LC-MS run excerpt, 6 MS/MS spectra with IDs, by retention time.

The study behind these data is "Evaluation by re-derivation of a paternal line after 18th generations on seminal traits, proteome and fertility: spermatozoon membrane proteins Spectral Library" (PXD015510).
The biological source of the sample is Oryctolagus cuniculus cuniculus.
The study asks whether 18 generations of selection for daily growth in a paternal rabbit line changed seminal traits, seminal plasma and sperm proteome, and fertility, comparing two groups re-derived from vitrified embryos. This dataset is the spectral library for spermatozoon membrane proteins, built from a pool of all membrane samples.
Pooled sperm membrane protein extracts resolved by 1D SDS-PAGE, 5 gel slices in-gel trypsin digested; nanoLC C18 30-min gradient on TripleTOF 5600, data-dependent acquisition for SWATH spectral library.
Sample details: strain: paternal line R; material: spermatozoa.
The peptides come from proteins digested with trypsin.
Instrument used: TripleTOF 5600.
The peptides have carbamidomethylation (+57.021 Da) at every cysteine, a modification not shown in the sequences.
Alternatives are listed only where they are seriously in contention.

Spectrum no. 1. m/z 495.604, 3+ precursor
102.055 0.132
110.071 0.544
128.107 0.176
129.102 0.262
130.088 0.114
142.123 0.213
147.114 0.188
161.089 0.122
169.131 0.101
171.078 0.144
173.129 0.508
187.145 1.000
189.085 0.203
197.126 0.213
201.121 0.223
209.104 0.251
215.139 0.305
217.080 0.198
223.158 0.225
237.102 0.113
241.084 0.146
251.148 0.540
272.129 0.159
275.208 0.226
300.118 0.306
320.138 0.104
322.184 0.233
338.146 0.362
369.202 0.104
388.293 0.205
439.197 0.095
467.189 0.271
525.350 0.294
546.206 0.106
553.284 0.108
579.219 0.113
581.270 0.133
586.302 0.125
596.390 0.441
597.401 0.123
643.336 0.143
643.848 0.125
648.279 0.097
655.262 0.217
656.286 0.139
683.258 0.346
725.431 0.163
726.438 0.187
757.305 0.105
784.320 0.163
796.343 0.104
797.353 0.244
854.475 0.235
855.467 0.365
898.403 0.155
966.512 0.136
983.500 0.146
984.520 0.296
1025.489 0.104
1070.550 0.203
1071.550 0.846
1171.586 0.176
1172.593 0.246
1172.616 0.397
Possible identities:
1. VTLTSEEEAHLKK, confident, 99%
Fragment annotation:
102.055 0.132 immonium E
110.071 0.544 immonium H
128.107 0.176 ?
129.102 0.262 y1-H2O
130.088 0.114 y1-NH3
142.123 0.213 ?
147.114 0.188 y1
161.089 0.122 ?
169.131 0.101 ?
171.078 0.144 ?
173.129 0.508 a2
187.145 1.000 ?
189.085 0.203 ?
197.126 0.213 ?
201.121 0.223 b2
209.104 0.251 ?
215.139 0.305 ?
217.080 0.198 ?
223.158 0.225 ?
237.102 0.113 ?
241.084 0.146 ?
251.148 0.540 ?
272.129 0.159 ?
275.208 0.226 y2
300.118 0.306 ?
320.138 0.104 internal EAH-H2O
322.184 0.233 ?
338.146 0.362 internal EAH
369.202 0.104 ?
388.293 0.205 y3
439.197 0.095 ?
467.189 0.271 internal EEAH
525.350 0.294 y4
546.206 0.106 ?
553.284 0.108 ?
579.219 0.113 ?
581.270 0.133 ?
586.302 0.125 y10++
596.390 0.441 y5
597.401 0.123 ?
643.336 0.143 ?
643.848 0.125 ?
648.279 0.097 ?
655.262 0.217 ?
656.286 0.139 ?
683.258 0.346 ?
725.431 0.163 y6
726.438 0.187 ?
757.305 0.105 ?
784.320 0.163 ?
796.343 0.104 ?
797.353 0.244 ?
854.475 0.235 y7
855.467 0.365 ?
898.403 0.155 ?
966.512 0.136 ?
983.500 0.146 ?
984.520 0.296 ?
1025.489 0.104 ?
1070.550 0.203 y9
1071.550 0.846 ?
1171.586 0.176 y10
1172.593 0.246 y10 isotope
1172.616 0.397 ?

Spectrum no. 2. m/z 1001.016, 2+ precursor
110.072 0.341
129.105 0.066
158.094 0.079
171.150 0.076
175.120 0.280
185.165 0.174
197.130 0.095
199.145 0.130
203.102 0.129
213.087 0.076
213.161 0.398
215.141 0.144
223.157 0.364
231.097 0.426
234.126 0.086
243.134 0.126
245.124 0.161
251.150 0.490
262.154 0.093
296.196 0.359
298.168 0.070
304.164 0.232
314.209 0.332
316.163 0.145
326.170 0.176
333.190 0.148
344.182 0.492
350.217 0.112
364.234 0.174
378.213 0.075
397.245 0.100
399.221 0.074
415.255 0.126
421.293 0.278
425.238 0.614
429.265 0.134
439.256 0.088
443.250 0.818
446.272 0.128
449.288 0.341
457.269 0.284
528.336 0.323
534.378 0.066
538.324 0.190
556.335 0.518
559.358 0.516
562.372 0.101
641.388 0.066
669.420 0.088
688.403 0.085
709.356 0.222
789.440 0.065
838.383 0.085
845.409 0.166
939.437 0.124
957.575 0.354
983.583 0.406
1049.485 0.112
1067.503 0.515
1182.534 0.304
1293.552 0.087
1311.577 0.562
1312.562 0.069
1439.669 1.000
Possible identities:
1. VVLHLKEDQTEYLEER, confident, 99%
Fragment annotation:
110.072 0.341 immonium H
129.105 0.066 ?
158.094 0.079 y1-NH3
171.150 0.076 a2
175.120 0.280 y1
185.165 0.174 ?
197.130 0.095 ?
199.145 0.130 b2
203.102 0.129 ?
213.087 0.076 ?
213.161 0.398 ?
215.141 0.144 ?
223.157 0.364 ?
231.097 0.426 ?
234.126 0.086 ?
243.134 0.126 ?
245.124 0.161 ?
251.150 0.490 ?
262.154 0.093 ?
296.196 0.359 ?
298.168 0.070 ?
304.164 0.232 y2
314.209 0.332 ?
316.163 0.145 ?
326.170 0.176 ?
333.190 0.148 ?
344.182 0.492 ?
350.217 0.112 internal VLH
364.234 0.174 internal LHL
378.213 0.075 ?
397.245 0.100 ?
399.221 0.074 ?
415.255 0.126 ?
421.293 0.278 a4
425.238 0.614 ?
429.265 0.134 ?
439.256 0.088 ?
443.250 0.818 ?
446.272 0.128 ?
449.288 0.341 b4
457.269 0.284 ?
528.336 0.323 ?
534.378 0.066 a5
538.324 0.190 ?
556.335 0.518 ?
559.358 0.516 ?
562.372 0.101 b5
641.388 0.066 ?
669.420 0.088 ?
688.403 0.085 ?
709.356 0.222 y5
789.440 0.065 ?
838.383 0.085 y6
845.409 0.166 y13++
939.437 0.124 y7
957.575 0.354 ?
983.583 0.406 ?
1049.485 0.112 y8-H2O
1067.503 0.515 y8
1182.534 0.304 y9
1293.552 0.087 y10-H2O
1311.577 0.562 y10
1312.562 0.069 ?
1439.669 1.000 y11

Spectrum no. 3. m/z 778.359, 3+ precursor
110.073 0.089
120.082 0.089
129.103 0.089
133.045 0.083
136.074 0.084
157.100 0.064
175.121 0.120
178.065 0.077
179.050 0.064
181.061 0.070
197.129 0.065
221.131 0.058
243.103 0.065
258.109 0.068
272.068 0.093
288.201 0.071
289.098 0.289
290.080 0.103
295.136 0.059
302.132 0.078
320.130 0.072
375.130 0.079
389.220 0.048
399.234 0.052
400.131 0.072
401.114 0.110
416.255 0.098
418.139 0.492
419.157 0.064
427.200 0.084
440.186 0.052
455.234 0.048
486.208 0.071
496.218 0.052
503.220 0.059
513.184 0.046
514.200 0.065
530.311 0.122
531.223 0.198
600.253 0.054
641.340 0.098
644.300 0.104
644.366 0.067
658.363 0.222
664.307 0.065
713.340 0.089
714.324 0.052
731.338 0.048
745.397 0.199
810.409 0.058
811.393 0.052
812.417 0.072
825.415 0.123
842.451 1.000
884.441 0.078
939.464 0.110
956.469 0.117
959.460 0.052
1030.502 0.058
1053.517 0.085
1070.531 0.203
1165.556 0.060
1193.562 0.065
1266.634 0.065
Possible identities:
1. CQEILSVDCSANNPSQNQLR, confident, 99%
Fragment annotation:
110.073 0.089 ?
120.082 0.089 ?
129.103 0.089 ?
133.045 0.083 a1
136.074 0.084 ?
157.100 0.064 ?
175.121 0.120 y1
178.065 0.077 ?
179.050 0.064 ?
181.061 0.070 ?
197.129 0.065 ?
221.131 0.058 ?
243.103 0.065 ?
258.109 0.068 internal QE
272.068 0.093 b2-NH3
288.201 0.071 y2
289.098 0.289 b2
290.080 0.103 ?
295.136 0.059 ?
302.132 0.078 internal SVD
320.130 0.072 ?
375.130 0.079 ?
389.220 0.048 ?
399.234 0.052 y3-NH3
400.131 0.072 b3-H2O
401.114 0.110 b3-NH3
416.255 0.098 y3
418.139 0.492 b3
419.157 0.064 ?
427.200 0.084 ?
440.186 0.052 ?
455.234 0.048 ?
486.208 0.071 ?
496.218 0.052 ?
503.220 0.059 ?
513.184 0.046 ?
514.200 0.065 b4-NH3
530.311 0.122 y4
531.223 0.198 b4
600.253 0.054 ?
641.340 0.098 y5-NH3
644.300 0.104 b5
644.366 0.067 ?
658.363 0.222 y5
664.307 0.065 ?
713.340 0.089 b6-H2O
714.324 0.052 b6-NH3
731.338 0.048 b6
745.397 0.199 y6
810.409 0.058 ?
811.393 0.052 ?
812.417 0.072 ?
825.415 0.123 y7-NH3
842.451 1.000 y7
884.441 0.078 ?
939.464 0.110 y8-NH3
956.469 0.117 ?
959.460 0.052 ?
1030.502 0.058 ?
1053.517 0.085 y9-NH3
1070.531 0.203 y9
1165.556 0.060 ?
1193.562 0.065 ?
1266.634 0.065 ?

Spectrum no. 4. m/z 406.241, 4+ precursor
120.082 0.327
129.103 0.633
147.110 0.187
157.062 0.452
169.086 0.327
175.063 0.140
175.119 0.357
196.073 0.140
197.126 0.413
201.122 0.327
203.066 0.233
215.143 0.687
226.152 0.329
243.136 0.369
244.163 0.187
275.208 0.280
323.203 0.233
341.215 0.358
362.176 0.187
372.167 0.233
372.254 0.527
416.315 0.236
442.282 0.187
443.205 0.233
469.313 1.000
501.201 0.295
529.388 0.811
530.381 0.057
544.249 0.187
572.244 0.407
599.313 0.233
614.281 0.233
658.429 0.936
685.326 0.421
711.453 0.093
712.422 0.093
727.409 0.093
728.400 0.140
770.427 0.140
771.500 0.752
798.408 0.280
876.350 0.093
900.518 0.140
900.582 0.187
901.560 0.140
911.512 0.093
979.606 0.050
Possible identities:
1. LASFHELLLEPPKK, confident, 99%
Fragment annotation:
120.082 0.327 immonium F
129.103 0.633 y1-H2O
147.110 0.187 y1
157.062 0.452 ?
169.086 0.327 ?
175.063 0.140 ?
175.119 0.357 ?
196.073 0.140 ?
197.126 0.413 ?
201.122 0.327 ?
203.066 0.233 ?
215.143 0.687 ?
226.152 0.329 ?
243.136 0.369 ?
244.163 0.187 a3
275.208 0.280 y2
323.203 0.233 ?
341.215 0.358 ?
362.176 0.187 ?
372.167 0.233 internal SFH
372.254 0.527 y3
416.315 0.236 ?
442.282 0.187 ?
443.205 0.233 internal ASFH
469.313 1.000 y4
501.201 0.295 ?
529.388 0.811 ?
530.381 0.057 ?
544.249 0.187 ?
572.244 0.407 ?
599.313 0.233 ?
614.281 0.233 ?
658.429 0.936 ?
685.326 0.421 b6
711.453 0.093 y6
712.422 0.093 ?
727.409 0.093 ?
728.400 0.140 ?
770.427 0.140 ?
771.500 0.752 ?
798.408 0.280 b7
876.350 0.093 ?
900.518 0.140 ?
900.582 0.187 ?
901.560 0.140 ?
911.512 0.093 b8
979.606 0.050 ?

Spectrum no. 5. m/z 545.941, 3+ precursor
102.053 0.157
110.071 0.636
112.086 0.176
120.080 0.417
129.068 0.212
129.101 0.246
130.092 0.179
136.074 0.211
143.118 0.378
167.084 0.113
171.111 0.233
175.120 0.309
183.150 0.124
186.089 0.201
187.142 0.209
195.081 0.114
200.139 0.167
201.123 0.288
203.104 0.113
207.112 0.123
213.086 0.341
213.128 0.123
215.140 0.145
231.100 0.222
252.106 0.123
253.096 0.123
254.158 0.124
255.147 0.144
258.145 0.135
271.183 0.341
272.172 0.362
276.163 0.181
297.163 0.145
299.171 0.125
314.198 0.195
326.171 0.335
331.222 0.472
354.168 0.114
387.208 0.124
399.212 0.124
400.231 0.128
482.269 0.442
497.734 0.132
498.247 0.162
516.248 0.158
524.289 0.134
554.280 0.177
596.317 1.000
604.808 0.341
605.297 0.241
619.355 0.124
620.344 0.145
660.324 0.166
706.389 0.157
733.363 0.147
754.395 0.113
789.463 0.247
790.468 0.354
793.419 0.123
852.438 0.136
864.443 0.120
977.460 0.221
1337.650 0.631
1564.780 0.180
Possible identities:
1. AGGIETIANEFSDRR, confident, 99%
Fragment annotation:
102.053 0.157 ?
110.071 0.636 ?
112.086 0.176 immonium R-NH3
120.080 0.417 immonium F
129.068 0.212 b2
129.101 0.246 ?
130.092 0.179 ?
136.074 0.211 ?
143.118 0.378 ?
167.084 0.113 ?
171.111 0.233 ?
175.120 0.309 y1
183.150 0.124 ?
186.089 0.201 b3
187.142 0.209 ?
195.081 0.114 ?
200.139 0.167 ?
201.123 0.288 ?
203.104 0.113 ?
207.112 0.123 ?
213.086 0.341 ?
213.128 0.123 ?
215.140 0.145 ?
231.100 0.222 ?
252.106 0.123 ?
253.096 0.123 ?
254.158 0.124 ?
255.147 0.144 ?
258.145 0.135 ?
271.183 0.341 ?
272.172 0.362 ?
276.163 0.181 ?
297.163 0.145 ?
299.171 0.125 b4
314.198 0.195 y2-NH3
326.171 0.335 ?
331.222 0.472 y2
354.168 0.114 ?
387.208 0.124 ?
399.212 0.124 ?
400.231 0.128 ?
482.269 0.442 ?
497.734 0.132 y8++
498.247 0.162 ?
516.248 0.158 y4-NH3
524.289 0.134 ?
554.280 0.177 y9++
596.317 1.000 ?
604.808 0.341 y10++
605.297 0.241 ?
619.355 0.124 ?
620.344 0.145 ?
660.324 0.166 y11-H2O++
706.389 0.157 ?
733.363 0.147 ?
754.395 0.113 ?
789.463 0.247 ?
790.468 0.354 ?
793.419 0.123 ?
852.438 0.136 ?
864.443 0.120 ?
977.460 0.221 y8-NH3
1337.650 0.631 y11
1564.780 0.180 y14

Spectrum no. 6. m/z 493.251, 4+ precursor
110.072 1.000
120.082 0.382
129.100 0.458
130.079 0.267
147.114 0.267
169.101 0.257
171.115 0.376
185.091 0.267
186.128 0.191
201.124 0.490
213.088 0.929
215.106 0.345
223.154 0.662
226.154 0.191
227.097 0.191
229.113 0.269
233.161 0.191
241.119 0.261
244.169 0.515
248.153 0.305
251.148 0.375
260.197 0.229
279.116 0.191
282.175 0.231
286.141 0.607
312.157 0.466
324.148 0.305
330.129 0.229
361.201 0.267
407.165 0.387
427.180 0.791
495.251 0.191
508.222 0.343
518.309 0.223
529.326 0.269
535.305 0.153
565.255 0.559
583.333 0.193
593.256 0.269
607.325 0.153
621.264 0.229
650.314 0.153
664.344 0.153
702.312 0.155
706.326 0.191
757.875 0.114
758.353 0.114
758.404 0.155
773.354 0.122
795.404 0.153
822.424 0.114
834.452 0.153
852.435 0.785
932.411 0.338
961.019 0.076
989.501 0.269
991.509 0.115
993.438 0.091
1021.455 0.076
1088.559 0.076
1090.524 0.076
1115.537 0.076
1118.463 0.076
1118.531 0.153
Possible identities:
1. VEVGAPDVDVHGPDWHLK, fairly confident, 90%
Fragment annotation:
110.072 1.000 immonium H
120.082 0.382 ?
129.100 0.458 y1-H2O
130.079 0.267 ?
147.114 0.267 y1
169.101 0.257 ?
171.115 0.376 ?
185.091 0.267 ?
186.128 0.191 ?
201.124 0.490 a2
213.088 0.929 ?
215.106 0.345 ?
223.154 0.662 ?
226.154 0.191 ?
227.097 0.191 ?
229.113 0.269 ?
233.161 0.191 ?
241.119 0.261 ?
244.169 0.515 ?
248.153 0.305 ?
251.148 0.375 ?
260.197 0.229 y2
279.116 0.191 ?
282.175 0.231 ?
286.141 0.607 internal EVG
312.157 0.466 internal PDV
324.148 0.305 ?
330.129 0.229 internal DVD
361.201 0.267 ?
407.165 0.387 internal HGPD
427.180 0.791 internal PDVD
495.251 0.191 y8++
508.222 0.343 ?
518.309 0.223 ?
529.326 0.269 ?
535.305 0.153 ?
565.255 0.559 ?
583.333 0.193 y4
593.256 0.269 ?
607.325 0.153 ?
621.264 0.229 ?
650.314 0.153 b7-H2O
664.344 0.153 ?
702.312 0.155 ?
706.326 0.191 ?
757.875 0.114 y13++
758.353 0.114 ?
758.404 0.155 ?
773.354 0.122 ?
795.404 0.153 y6
822.424 0.114 ?
834.452 0.153 ?
852.435 0.785 y7
932.411 0.338 ?
961.019 0.076 ?
989.501 0.269 y8
991.509 0.115 ?
993.438 0.091 ?
1021.455 0.076 ?
1088.559 0.076 y9
1090.524 0.076 ?
1115.537 0.076 ?
1118.463 0.076 ?
1118.531 0.153 b11